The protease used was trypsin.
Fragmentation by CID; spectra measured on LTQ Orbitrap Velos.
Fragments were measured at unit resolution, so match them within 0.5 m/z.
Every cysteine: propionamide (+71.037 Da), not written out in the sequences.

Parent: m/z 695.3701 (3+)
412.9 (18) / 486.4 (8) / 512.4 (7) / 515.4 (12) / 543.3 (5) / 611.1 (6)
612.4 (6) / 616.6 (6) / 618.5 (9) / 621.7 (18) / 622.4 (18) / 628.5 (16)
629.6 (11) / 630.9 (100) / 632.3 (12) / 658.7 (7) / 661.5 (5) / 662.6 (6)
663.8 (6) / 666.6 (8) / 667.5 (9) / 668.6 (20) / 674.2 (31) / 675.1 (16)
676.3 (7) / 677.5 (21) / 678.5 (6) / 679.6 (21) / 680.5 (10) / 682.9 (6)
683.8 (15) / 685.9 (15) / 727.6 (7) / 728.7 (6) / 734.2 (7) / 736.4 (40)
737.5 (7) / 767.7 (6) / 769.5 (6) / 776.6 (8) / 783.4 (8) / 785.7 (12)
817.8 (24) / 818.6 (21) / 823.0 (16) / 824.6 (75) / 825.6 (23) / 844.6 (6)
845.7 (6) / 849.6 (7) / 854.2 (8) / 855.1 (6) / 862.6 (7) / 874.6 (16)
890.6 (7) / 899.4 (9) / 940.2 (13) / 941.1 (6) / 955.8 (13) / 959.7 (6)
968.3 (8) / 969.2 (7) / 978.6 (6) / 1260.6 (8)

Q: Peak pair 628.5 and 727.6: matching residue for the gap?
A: The residue mass of valine (V) is 99.1, which matches the gap of 99.1.

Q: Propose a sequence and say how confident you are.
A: {"LRIEWADDNM[Oxidation]PVLNLIR": "near certain, 99%"}

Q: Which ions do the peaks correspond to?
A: 515.4 -> y(4) | 628.5 -> y(5) | 727.6 -> y(6) | 824.6 -> y(7) | 412.9 -> y(7)^2 | 486.4 -> y(8)^2 | 543.3 -> y(9)^2 | 512.4 -> b(4) | 769.5 -> b(6) | 1260.6 -> b(10) | 630.9 -> b(10)^2 | 679.6 -> b(11)^2 | 785.7 -> b(13)^2 | 955.8 -> b(16)^2 | 825.6 -> y(7)+i

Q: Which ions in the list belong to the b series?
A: b4, b6, b10, b11, b13 and b16.

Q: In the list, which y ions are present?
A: y4, y5, y6, y7, y8 and y9.

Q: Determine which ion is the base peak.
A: Peak at m/z 630.9, assigned b(10)^2: the first 10 residues (LRIEWADDNM), charge 2+.